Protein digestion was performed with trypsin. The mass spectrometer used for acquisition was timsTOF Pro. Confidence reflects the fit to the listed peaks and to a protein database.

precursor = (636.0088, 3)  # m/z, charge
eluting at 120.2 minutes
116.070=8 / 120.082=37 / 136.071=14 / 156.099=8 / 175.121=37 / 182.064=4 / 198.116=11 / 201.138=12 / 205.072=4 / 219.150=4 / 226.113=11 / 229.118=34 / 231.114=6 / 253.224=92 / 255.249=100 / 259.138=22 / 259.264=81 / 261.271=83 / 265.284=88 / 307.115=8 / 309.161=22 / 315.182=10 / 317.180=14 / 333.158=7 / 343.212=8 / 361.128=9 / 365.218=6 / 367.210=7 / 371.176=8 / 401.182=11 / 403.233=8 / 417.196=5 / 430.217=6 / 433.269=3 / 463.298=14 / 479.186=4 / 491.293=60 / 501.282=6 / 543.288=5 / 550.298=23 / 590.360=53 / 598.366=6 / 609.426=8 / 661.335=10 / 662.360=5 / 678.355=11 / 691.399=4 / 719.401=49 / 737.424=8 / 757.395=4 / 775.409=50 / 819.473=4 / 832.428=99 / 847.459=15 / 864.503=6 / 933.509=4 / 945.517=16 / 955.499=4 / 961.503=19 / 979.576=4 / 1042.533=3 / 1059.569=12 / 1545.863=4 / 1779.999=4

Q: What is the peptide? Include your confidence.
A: [+304.2071]-WVEQNLGPQFVER [0.99]

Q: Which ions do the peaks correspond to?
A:
ion	m/z
y(1)	175.121
y(3)	403.233
y(4)	550.298
y(5)	678.355
y(6)	775.409
y(7)	832.428
y(8)	945.517
y(9)	1059.569
b(1)	491.293
b(2)	590.360
b(3)	719.401
b(4)	847.459
b(5)	961.503
y(5)-NH3	661.335
y(6)-H2O	757.395
y(9)-NH3	1042.533
a(1)	463.298
a(3)	691.399
a(4)	819.473
a(5)	933.509
internal VE	229.118
imm. F	120.082